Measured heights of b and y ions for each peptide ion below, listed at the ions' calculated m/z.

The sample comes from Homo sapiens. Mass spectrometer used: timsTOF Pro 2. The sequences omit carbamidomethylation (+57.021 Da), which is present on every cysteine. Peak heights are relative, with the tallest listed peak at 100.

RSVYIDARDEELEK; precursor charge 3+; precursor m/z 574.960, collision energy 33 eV
276.155 49 = y2
343.209 69 = b3
389.239 56 = y3
481.264 54 = b8^2+
495.249 79 = y8^2+
506.272 65 = b4
518.282 29 = y4
538.778 53 = b9^2+
603.299 61 = b10^2+
619.356 26 = b5
647.325 61 = y5
667.820 100 = b11^2+
724.362 75 = b12^2+
734.383 77 = b6
762.352 11 = y6
788.884 44 = b13^2+
805.420 51 = b7

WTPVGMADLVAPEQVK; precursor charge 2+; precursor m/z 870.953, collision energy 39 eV
541.277 100 = b5
600.335 61 = y5
671.372 63 = y6
672.317 53 = b6
770.441 54 = y7
858.381 53 = b8
1069.589 70 = y10
1070.534 59 = b10

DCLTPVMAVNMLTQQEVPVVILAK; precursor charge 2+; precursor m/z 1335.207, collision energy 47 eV
331.234 14 = y3
490.197 90 = b4
543.386 63 = y5
642.455 58 = y6
686.318 100 = b6
739.508 77 = y7
817.358 77 = b7
838.576 62 = y8
967.619 25 = y9
1095.677 13 = y10
1232.547 70 = b11
1324.783 75 = y12
1574.738 11 = b14

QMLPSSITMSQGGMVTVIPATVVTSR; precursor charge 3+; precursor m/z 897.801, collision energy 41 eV
260.106 35 = b2
373.190 27 = b3
415.740 76 = y8^2+
472.282 100 = y9^2+
557.275 32 = b5
662.383 37 = y6
733.420 26 = y7
757.391 54 = b7
830.473 43 = y8
943.557 70 = y9
1042.625 27 = y10
1160.106 84 = y23^2+
1242.742 57 = y12
1318.613 25 = b13
1430.804 18 = y14
1449.653 28 = b14
1548.722 7 = b15

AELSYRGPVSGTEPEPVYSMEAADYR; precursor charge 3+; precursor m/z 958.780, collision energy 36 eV
227.108 74 = y3^2+
595.283 19 = y5
651.295 100 = y11^2+
674.331 72 = b13^2+
720.367 32 = b6
724.326 27 = y6
764.343 69 = y13^2+
777.389 32 = b7
787.378 76 = b15^2+
942.399 65 = y8
966.971 63 = b18^2+
973.510 41 = b9
1105.462 8 = y9
1211.565 37 = b23^2+
1218.611 22 = b12
1301.583 40 = y11
1347.654 45 = b13
1527.678 24 = y13

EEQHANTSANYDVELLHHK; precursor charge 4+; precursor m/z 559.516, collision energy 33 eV
284.172 100 = y2
421.231 40 = y3
495.772 49 = y8^2+
524.210 60 = b4
534.315 54 = y4
577.304 57 = y9^2+
595.247 20 = b5
647.399 24 = y5
669.844 58 = y11^2+
709.290 10 = b6
776.441 27 = y6
856.424 50 = y15^2+
875.510 68 = y7
897.370 83 = b8
990.537 16 = y8
1153.600 8 = y9

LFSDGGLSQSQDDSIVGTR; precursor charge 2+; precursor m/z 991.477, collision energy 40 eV
333.188 100 = y3
432.257 62 = y4
577.262 68 = b6
632.373 26 = y6
747.400 56 = y7
777.378 41 = b8
862.427 74 = y8
905.436 47 = b9
992.468 94 = b10
1077.517 23 = y10
1205.576 59 = y11
1292.608 50 = y12
1405.692 59 = y13
1519.735 36 = y15
1649.765 38 = b16

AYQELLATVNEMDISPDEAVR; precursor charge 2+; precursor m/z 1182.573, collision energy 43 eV
605.293 74 = b5
686.347 56 = y6
718.377 77 = b6
773.379 51 = y7
890.462 21 = b8
1232.616 74 = b11
1678.799 100 = b15

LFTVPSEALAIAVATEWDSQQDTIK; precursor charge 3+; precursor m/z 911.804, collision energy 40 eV
261.160 72 = b2
362.207 66 = b3
461.276 83 = b4
560.767 61 = y9^2+
604.330 90 = y5
760.865 79 = y13^2+
774.403 40 = b7
796.384 59 = y14^2+
819.421 47 = y7
934.448 98 = y8
958.524 8 = b9
1029.562 41 = b10
1120.527 100 = y9
1137.068 58 = y21^2+
1142.646 60 = b11
1213.683 59 = b12
1237.126 79 = y23^2+
1249.570 17 = y10
1312.751 37 = b13
1350.617 31 = y11
1484.836 58 = b15
1520.723 40 = y13
1591.760 17 = y14